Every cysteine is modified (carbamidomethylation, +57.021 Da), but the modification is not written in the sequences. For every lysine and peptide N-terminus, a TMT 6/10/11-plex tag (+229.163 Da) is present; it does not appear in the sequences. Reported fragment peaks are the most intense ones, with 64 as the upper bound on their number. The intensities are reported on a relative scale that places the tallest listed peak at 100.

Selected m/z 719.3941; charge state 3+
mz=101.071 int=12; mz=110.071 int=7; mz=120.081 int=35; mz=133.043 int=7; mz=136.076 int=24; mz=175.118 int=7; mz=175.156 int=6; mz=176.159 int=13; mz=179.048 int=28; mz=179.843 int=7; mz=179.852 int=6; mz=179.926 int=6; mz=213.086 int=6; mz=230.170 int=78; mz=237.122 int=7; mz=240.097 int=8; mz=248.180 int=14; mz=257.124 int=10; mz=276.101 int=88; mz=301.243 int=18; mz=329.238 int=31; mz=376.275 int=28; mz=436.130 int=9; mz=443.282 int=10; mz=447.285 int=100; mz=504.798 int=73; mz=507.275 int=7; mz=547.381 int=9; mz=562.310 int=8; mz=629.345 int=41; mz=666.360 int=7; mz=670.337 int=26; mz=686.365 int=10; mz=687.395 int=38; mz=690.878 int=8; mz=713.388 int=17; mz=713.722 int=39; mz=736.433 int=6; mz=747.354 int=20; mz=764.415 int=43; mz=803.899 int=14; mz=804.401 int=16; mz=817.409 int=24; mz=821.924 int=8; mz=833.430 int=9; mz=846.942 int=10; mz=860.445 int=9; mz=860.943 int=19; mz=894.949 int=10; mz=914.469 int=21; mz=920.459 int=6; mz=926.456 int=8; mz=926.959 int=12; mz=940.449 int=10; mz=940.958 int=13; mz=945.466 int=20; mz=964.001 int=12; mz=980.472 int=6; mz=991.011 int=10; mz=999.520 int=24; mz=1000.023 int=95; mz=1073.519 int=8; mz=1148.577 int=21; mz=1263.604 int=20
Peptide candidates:
* VNADFGSLDDCKK, very high, 99%
Calculated mass: 2155.1552 Da
Precursor error: +2.4 ppm
Matched intensity: 47%
Neutral mass: 2155.160 Da
Annotated peaks: 120.081 [immonium F] | 133.043 [immonium C(cam)] | 230.170 [intact tag] | 301.243 [a1] | 329.238 [b1] | 376.275 [y1] | 443.282 [b2] | 447.285 [y3^2+] | 504.798 [y4^2+] | 562.310 [y5^2+] | 629.345 [b4] | 690.878 [y8^2+] | 713.388 [precursor-H2O^3+] | 713.722 [precursor-NH3^3+] | 764.415 [y9^2+] | 821.924 [y10^2+] | 833.430 [b6] | 914.469 [y12^2+] | 920.459 [b7] | 1148.577 [b9] | 1263.604 [b10]

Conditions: The sample is from Oceanidesulfovibrio marinus. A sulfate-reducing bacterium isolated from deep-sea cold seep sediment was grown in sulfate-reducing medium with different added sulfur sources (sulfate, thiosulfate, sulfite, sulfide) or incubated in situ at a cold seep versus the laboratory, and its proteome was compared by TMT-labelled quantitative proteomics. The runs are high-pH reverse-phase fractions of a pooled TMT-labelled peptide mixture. Conditions of this sample: run type: fraction series; strain: CS1; material: cells. The protease used was trypsin. Spectra were recorded on Q Exactive Plus using HCD fragmentation.